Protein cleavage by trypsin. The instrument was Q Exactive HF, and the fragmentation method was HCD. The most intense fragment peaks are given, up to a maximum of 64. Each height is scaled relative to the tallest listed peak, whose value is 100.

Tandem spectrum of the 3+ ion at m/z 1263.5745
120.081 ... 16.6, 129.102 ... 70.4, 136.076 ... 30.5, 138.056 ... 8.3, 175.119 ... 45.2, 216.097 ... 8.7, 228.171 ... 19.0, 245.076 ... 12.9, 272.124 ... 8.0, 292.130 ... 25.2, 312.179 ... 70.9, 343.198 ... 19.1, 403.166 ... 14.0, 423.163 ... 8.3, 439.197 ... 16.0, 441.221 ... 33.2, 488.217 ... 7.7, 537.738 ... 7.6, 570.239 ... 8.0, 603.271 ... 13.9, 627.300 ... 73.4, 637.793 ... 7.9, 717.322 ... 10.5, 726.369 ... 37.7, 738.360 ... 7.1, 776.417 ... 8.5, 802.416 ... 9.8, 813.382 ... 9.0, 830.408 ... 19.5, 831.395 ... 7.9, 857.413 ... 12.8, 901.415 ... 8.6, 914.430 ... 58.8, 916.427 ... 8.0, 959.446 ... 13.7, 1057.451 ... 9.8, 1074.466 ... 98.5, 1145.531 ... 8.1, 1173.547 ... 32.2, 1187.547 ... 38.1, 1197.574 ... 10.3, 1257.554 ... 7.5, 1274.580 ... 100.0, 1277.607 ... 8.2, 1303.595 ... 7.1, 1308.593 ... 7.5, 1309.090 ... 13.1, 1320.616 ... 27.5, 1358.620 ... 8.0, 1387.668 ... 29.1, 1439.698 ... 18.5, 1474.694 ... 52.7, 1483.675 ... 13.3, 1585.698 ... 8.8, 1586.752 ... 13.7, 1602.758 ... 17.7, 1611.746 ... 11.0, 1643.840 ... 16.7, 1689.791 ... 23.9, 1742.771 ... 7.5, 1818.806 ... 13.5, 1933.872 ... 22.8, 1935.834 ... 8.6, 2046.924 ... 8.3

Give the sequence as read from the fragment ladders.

Precursor at m/z 1263.5745 and 3+, hence neutral mass 3787.702 Da.

y series | from C-terminus | start H2O + H+ (19.018):
y1 175.119: +156.101 = R
y2 312.179: +137.060 = H
y3 441.221: +129.042 = E
y4 627.300: +186.079 = W
y5 726.369: +99.069 = V
y6 857.413: +131.044 = M
y7 914.430: +57.017 = G
y9 1187.547: +273.117 = maybe C(+57.02) + L/I, or S + W; order not shown
y10 1274.580: +87.033 = S
y11 1387.668: +113.088 = L/I
y12 1474.694: +87.026 = S
y13 1602.758: +128.064 = Q
y14 1689.791: +87.033 = S
y16 1933.872: +244.081 = maybe D + E, or M(+15.99) + P; order not shown
Spacing between the final y ion and MH+: 1854.84 = an unassigned stretch

Reading from the N-terminal end, the b series starts at a proton (1.007):
b2 228.171: +227.164 = maybe K + V; order not shown
b3 343.198: +115.027 = D
b5 603.271: +260.073 = maybe E + M; order not shown
b6 717.322: +114.051 = N
b7 830.408: +113.086 = L/I
b8 959.446: +129.038 = E
b9 1074.466: +115.020 = D
b10 1173.547: +99.081 = V
b11 1320.616: +147.069 = F
b12 1483.675: +163.059 = Y
b13 1611.746: +128.071 = Q
b14 1742.771: +131.025 = M

b 1742.771 plus y 1933.872 differs from the neutral mass plus two protons by 113.07 = L/I

Sequence with mass gaps: [227.164]D[260.073]NLEDVFYQML[244.081]SQSLS[273.117]GMVWEHR. L = Leu or Ile.

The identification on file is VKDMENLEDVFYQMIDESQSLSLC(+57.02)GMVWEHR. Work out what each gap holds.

The gap of 227.164 is VK, calculated 227.163.
The gap of 260.073 is ME, calculated 260.083.
The gap of 244.081 is DE, calculated 244.070.
The gap of 273.117 is LC(+57.02), calculated 273.115.
Peptide mass: 3787.699 Da (calculated).

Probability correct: 0.95
Matched peaks: [(1274.580, "y10"), (1074.466, "b9"), (627.300, "y4"), (312.179, "y2"), (914.430, "y7"), (1474.694, "y12"), (175.119, "y1"), (1187.547, "y9"), (726.369, "y5"), (441.221, "y3"), (1173.547, "b10"), (136.076, "imm Y"), (1387.668, "y11"), (1320.616, "b11"), (292.130, "int. YQ"), (1689.791, "y14"), (1933.872, "y16"), (830.408, "b7"), (343.198, "b3"), (228.171, "b2"), (1602.758, "y13"), (120.081, "imm F"), (439.197, "int. FYQ"), (603.271, "b5"), (959.446, "b8"), (1818.806, "y15"), (1483.675, "b12"), (1309.090, "y21++ isotope"), (245.076, "int. ED"), (857.413, "y6"), (1611.746, "b13"), (717.322, "b6"), (802.416, "a7"), (1057.451, "b9-NH3"), (813.382, "b7-NH3"), (216.097, "int. SQ"), (901.415, "y15-NH3++"), (2046.924, "y17"), (570.239, "int. FYQM"), (637.793, "y10++"), (488.217, "int. MENL"), (537.738, "b9++"), (1308.593, "y21++"), (1257.554, "p-H2O+++"), (1742.771, "b14"), (1303.595, "b11-NH3")]